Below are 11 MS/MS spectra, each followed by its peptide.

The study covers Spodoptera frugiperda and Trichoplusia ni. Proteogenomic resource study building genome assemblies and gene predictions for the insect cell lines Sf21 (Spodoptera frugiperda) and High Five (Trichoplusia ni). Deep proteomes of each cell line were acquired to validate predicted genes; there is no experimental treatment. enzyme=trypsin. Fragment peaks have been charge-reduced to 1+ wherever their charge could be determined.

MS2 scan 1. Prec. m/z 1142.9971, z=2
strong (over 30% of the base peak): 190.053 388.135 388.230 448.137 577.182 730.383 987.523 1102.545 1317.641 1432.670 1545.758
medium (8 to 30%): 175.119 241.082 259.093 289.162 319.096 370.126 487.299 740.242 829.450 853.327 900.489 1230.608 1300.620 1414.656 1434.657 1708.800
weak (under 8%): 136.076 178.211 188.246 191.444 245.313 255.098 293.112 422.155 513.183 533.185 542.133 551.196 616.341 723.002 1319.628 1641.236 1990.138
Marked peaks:
175.12,y(1) +R
289.16,y(2) +N
388.23,y(3) +V
487.30,y(4) +V
616.34,y(5) +E
730.38,y(6) +N
829.45,y(7) +V
900.49,y(8) +A
987.52,y(9) +S
1102.55,y(10) +D
1230.61,y(11) +Q
1317.64,y(12) +S
1432.67,y(13) +D
1545.76,y(14) +I
1708.80,y(15) +Y
190.05,b(1) +(ac)-M(ox)
319.10,b(2) +E
448.14,b(3) +E
577.18,b(4) +E
740.24,b(5) +Y
853.33,b(6) +I
1300.62,y(12)-NH3
1414.66,y(13)-H2O
255.10,b(2)-CH4SO
513.18,b(4)-CH4SO
241.08,internal EE-H2O
259.09,internal EE
293.11,internal EY
370.13,internal EEE-H2O
388.14,internal EEE
422.16,internal EEY
551.20,internal EEEY
136.08,Y immonium
Top hit: (ac)-M(ox)EEEYIDSQDSAVNEVVNR, high, 99%
Error: -0.2 ppm | From protein: Transcription elongation regulator 1 isoform X1 (LOC113507925, A0A7E5X0I1) | Precursor neutral mass: 2283.980 Da | Order taken from the database: none

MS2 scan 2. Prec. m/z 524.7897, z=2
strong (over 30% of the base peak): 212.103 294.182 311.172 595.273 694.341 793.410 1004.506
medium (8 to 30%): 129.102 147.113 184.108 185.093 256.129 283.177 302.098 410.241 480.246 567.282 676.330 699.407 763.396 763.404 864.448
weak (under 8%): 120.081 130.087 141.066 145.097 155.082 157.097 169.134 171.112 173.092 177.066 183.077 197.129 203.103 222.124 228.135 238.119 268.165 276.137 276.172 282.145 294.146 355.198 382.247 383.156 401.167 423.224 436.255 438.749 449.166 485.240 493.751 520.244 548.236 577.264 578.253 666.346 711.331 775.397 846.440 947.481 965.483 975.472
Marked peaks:
147.11,y(1) +K
294.15,y(2) +M(ox)
480.25,y(4) +SV
567.28,y(5) +S
666.35,y(6) +V
763.40,y(7) +P
438.75,y(8)(2+) +L
173.09,b(2) +AT
129.10,y(1)-H2O
130.09,y(1)-NH3
276.14,y(2)-H2O
699.41,y(7)-CH4SO
155.08,b(2)-H2O
268.17,b(3)-H2O
145.10,a(2)
Top hit: ATLPVSSVM(ox)K, fairly high, 90%
Error: +1.3 ppm | Precursor neutral mass: 1047.565 Da | Order taken from the database: A1-T2, S7-V8

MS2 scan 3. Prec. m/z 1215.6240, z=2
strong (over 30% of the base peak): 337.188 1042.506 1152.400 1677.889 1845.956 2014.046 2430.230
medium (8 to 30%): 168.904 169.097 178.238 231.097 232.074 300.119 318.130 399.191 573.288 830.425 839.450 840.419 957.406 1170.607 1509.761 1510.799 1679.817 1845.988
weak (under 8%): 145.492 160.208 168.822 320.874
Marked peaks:
573.29,y(5)
830.43,y(7) +EK
1042.51,y(9) +PD
1170.61,y(10) +K
1845.96,y(17)
2014.05,y(19) +PA
231.10,b(2) +TE
318.13,b(3) +S
300.12,b(3)-H2O
399.19,b(4)-H2O
2430.23,precursor
169.10,internal PA
337.19,internal PAPA
Top hit: TESVPAPAPAPELKPDEKPEEAK, fairly high, 90%
Error: +0.4 ppm | From protein: Neurofilament heavy polypeptide-like isoform X1 (LOC113505738, A0A7E5WU28) | Precursor neutral mass: 2429.233 Da | Order taken from the database: T1-E2, P5-A6, P7-L13, P15-D16, E17-K18, P19-K23

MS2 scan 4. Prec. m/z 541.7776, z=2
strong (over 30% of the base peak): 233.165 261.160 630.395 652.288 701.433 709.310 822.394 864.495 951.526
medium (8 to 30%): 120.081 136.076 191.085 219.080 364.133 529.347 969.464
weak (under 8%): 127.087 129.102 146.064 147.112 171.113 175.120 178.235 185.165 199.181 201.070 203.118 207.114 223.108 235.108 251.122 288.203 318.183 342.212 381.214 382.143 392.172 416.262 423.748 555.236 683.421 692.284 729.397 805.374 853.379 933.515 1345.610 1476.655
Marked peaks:
175.12,y(1) +R
392.17,y(3) +C(cam)G
555.24,y(4) +Y
652.29,y(5) +P
709.31,y(6) +G
822.39,y(7) +L
969.46,y(8) +F
261.16,b(2) +IF
692.28,y(6)-NH3
805.37,y(7)-NH3
233.17,a(2)
171.11,internal LG
318.18,internal FLG
120.08,F immonium
136.08,Y immonium
Top hit: IFLGPYC(cam)GR, high, 99%
Error: +2.5 ppm | Precursor neutral mass: 1081.541 Da | Order taken from the database: C7-G8

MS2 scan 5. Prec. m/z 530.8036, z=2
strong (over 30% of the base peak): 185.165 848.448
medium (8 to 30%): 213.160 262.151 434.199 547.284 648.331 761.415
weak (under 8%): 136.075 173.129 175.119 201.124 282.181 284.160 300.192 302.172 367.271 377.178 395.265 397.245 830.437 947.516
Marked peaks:
175.12,y(1) +R
262.15,y(2) +S
377.18,y(3) +D
434.20,y(4) +G
547.28,y(5) +I
648.33,y(6) +T
761.42,y(7) +L
848.45,y(8) +S
947.52,y(9) +V
213.16,b(2) +LV
300.19,b(3) +S
830.44,y(8)-H2O
282.18,b(3)-H2O
395.27,b(4)-H2O
185.17,a(2)
173.13,internal SL-CO
201.12,internal SL
284.16,internal SLT-H2O
302.17,internal SLT
Top hit: LVSLTIGDSR, fairly high, 90%; else IVSLTIGDSR, very low, 5%
Error: +0.2 ppm | Precursor neutral mass: 1059.593 Da | Order taken from the database: none

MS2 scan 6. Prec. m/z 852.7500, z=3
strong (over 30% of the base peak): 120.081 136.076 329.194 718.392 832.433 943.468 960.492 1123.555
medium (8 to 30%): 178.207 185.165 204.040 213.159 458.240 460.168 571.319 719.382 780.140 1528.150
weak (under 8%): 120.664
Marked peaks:
329.19,y(3) +GPR
458.24,y(4) +E
571.32,y(5) +I
718.39,y(6) +F
832.43,y(7) +N
960.49,y(8) +Q
1123.56,y(9) +Y
213.16,b(2) +LV
943.47,y(8)-NH3
185.17,a(2)
460.17,internal TEND
120.08,F immonium
136.08,Y immonium
Top hit: LVTSGQLQTENDFYQNFIEGPR, fairly high, 90%
Error: -0.4 ppm | Precursor neutral mass: 2555.228 Da | Order taken from the database: L1-V2, T3-F13, G20-R22

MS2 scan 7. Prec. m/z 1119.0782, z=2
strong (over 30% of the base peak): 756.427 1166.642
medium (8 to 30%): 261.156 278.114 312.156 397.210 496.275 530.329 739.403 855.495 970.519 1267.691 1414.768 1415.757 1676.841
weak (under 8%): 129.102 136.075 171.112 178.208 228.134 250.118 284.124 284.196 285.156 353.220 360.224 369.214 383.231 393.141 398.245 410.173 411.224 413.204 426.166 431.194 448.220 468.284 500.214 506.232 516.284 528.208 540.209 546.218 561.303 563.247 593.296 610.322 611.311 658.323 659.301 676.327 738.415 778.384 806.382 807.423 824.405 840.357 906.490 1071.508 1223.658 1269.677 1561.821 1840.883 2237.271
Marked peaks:
261.16,y(2) +NK
360.22,y(3) +V
530.33,y(5) +GL
756.43,y(7) +PE
855.50,y(8) +V
970.52,y(9) +D
1166.64,y(11) +PV
1267.69,y(12) +T
1414.77,y(13) +F
1561.82,y(14) +F
1676.84,y(15) +D
171.11,b(2) +LG
284.20,b(3) +I
398.25,b(4) +N
561.30,b(5) +Y
676.33,b(6) +D
1071.51,b(9) +FFT
129.10,y(1)-H2O
738.42,y(7)-H2O
739.40,y(7)-NH3
658.32,b(6)-H2O
659.30,b(6)-NH3
806.38,b(7)-NH3
228.13,internal IN
250.12,internal NY-CO
278.11,internal NY
284.12,internal PEG
285.16,internal GIN
312.16,internal PVD
393.14,internal NYD
397.21,internal PEGL
410.17,internal DFF
411.22,internal PVDV
413.20,internal TPVD
426.17,internal YDF
448.22,internal GINY
496.28,internal PEGLV
540.21,internal NYDF
610.32,internal PEGLVN
136.08,Y immonium
Top hit: LGINYDFFTPVDVPEGLVNK, high, 99%
Error: +0.1 ppm | From protein: MKI67 FHA domain-interacting nucleolar phosphoprotein (LOC113500530, A0A7E5WAD3) | Precursor neutral mass: 2236.142 Da | Order taken from the database: L1-G2, P10-V11, P14-E15, G16-L17, N19-K20

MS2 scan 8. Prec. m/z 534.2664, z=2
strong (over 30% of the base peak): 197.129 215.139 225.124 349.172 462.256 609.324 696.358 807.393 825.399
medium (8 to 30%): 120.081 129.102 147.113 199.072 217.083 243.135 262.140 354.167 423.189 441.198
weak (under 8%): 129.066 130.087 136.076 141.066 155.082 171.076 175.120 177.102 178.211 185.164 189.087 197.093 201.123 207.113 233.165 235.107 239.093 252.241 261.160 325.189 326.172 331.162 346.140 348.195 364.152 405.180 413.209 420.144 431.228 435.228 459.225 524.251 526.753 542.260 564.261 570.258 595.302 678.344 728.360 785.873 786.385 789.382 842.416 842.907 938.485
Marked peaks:
147.11,y(1) +K
262.14,y(2) +D
349.17,y(3) +S
462.26,y(4) +I
609.32,y(5) +F
696.36,y(6) +S
825.40,y(7) +E
938.49,y(8) +L
243.14,b(2) +EL
129.10,y(1)-H2O
130.09,y(1)-NH3
331.16,y(3)-H2O
678.34,y(6)-H2O
807.39,y(7)-H2O
225.12,b(2)-H2O
354.17,b(3)-H2O
441.20,b(4)-H2O
215.14,a(2)
189.09,internal ES-CO
199.07,internal ES-H2O
201.12,internal IS
207.11,internal SF-CO
217.08,internal ES
233.17,internal FI-CO
235.11,internal SF
261.16,internal FI
346.14,internal ESF-H2O
348.20,internal SFI
364.15,internal ESF
120.08,F immonium
Top hit: ELESFISDK, high, 99%
Error: -0.0 ppm | From protein: THO complex subunit 2 (LOC113508377, A0A7E5X1X0) | Precursor neutral mass: 1066.518 Da | Order taken from the database: none

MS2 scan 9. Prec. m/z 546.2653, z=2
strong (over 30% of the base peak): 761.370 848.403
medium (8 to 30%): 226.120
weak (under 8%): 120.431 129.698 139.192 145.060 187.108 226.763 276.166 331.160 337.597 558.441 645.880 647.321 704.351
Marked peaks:
276.17,y(2) +TR
647.32,y(5) +GQW
704.35,y(6) +G
761.37,y(7) +G
848.40,y(8) +S
145.06,b(2) +GS
331.16,b(4) +VS
226.12,b(3)-H2O
187.11,internal SV
Top hit: GSVSGGGQWTR, high, 99%
Error: +0.4 ppm | Precursor neutral mass: 1090.516 Da | Order taken from the database: G1-S2, G7-W9, T10-R11

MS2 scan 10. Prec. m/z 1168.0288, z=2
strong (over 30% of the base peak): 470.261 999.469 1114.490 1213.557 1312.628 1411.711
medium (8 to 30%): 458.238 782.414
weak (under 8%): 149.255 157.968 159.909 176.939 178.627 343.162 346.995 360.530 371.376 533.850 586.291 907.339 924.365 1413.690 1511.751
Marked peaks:
458.24,y(4)
782.41,y(7) +PQV
999.47,y(9) +GC(cam)
1114.49,y(10) +D
1213.56,y(11) +V
1312.63,y(12) +V
1411.71,y(13) +V
924.37,b(8)
907.34,b(8)-NH3
343.16,internal ENV
Top hit: ESDSYENVVVVDGC(cam)PQVGPER, fairly high, 90%
Error: -0.2 ppm | Precursor neutral mass: 2334.043 Da | Order taken from the database: E1-V8, G13-C14, P15-V17, G18-R21

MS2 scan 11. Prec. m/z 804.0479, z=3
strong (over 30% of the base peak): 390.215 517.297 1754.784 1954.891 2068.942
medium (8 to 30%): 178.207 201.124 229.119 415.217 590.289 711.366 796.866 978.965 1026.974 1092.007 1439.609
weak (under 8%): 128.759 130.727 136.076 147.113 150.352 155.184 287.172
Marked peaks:
147.11,y(1) +K
517.30,y(5)
1754.78,y(15)
1954.89,y(17) +SL
2068.94,y(18) +N
229.12,b(2) +LD
201.12,a(2)
136.08,Y immonium
Top hit: LDINSLYC(cam)ANRNENSEPSSVK, fairly high, 90%
Error: -0.5 ppm | Precursor neutral mass: 2409.122 Da | Order taken from the database: L1-D2, S5-L6, Y7-E16, P17-V20